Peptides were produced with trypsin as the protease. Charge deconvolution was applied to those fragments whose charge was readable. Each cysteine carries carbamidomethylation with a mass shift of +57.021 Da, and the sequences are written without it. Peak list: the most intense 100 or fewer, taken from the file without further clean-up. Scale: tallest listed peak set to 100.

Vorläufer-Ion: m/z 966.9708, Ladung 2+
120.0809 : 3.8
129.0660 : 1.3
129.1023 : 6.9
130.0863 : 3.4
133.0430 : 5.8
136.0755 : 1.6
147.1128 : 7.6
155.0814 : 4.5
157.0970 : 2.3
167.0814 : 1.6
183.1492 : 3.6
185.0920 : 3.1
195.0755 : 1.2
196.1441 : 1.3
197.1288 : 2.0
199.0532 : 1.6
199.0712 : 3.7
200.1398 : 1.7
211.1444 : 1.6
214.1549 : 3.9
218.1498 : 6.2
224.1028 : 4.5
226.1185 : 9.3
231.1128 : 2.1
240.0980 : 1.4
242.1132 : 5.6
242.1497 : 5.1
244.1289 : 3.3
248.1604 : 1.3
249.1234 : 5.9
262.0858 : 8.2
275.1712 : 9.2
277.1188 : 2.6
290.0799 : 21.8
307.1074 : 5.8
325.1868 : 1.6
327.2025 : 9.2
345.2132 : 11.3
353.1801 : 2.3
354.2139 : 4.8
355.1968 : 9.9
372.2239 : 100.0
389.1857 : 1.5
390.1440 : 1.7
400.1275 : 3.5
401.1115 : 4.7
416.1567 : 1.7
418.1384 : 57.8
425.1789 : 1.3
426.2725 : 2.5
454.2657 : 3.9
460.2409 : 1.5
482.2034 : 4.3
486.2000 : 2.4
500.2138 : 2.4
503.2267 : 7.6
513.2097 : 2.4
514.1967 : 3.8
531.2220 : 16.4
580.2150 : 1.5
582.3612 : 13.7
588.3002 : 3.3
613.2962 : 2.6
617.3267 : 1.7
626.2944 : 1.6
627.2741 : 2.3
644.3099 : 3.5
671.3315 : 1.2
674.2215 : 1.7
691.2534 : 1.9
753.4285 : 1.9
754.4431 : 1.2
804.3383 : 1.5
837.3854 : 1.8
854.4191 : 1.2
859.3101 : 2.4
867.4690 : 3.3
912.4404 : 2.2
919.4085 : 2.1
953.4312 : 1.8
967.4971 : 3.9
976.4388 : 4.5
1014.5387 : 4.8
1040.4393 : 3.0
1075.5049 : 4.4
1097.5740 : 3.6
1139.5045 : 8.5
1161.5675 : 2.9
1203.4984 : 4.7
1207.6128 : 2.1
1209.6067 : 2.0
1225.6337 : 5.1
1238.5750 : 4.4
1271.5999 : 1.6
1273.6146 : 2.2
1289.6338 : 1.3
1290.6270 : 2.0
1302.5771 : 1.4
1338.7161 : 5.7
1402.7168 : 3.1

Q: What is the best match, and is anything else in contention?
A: CEQIIQM[Oxidation]FNGNPIPGAK (confidence 99%)

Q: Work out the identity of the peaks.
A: 147.1128 [y1] | 218.1498 [y2] | 275.1712 [y3] | 372.2239 [y4] | 582.3612 [y6] | 753.4285 [y8] | 867.4690 [y9] | 1014.5387 [y10] | 1161.5675 [y11] | 1289.6338 [y12] | 1402.7168 [y13] | 290.0799 [b2] | 418.1384 [b3] | 531.2220 [b4] | 644.3099 [b5] | 919.4085 [b7] | 129.1023 [y1-18] | 130.0863 [y1-17] | 200.1398 [y2-18] | 354.2139 [y4-18] | 355.1968 [y4-17] | 1097.5740 [y11-64] | 1225.6337 [y12-64] | 1338.7161 [y13-64] | 400.1275 [b3-18] | 401.1115 [b3-17] | 513.2097 [b4-18] | 514.1967 [b4-17] | 626.2944 [b5-18] | 627.2741 [b5-17] | 133.0430 [a1] | 262.0858 [a2] | 390.1440 [a3] | 503.2267 [a4] | 129.0660 [GA internal] | 155.0814 [PG internal] | 183.1492 [PI-28 internal] | 211.1444 [PI internal] | 214.1549 [QI-28 internal] | 226.1185 [PGA internal] | 242.1497 [QI internal] | 325.1868 [NPI internal] | 389.1857 [IQM[Oxidation] internal] | 120.0809 [Imm-F] | 1290.6270 [y12 M+1]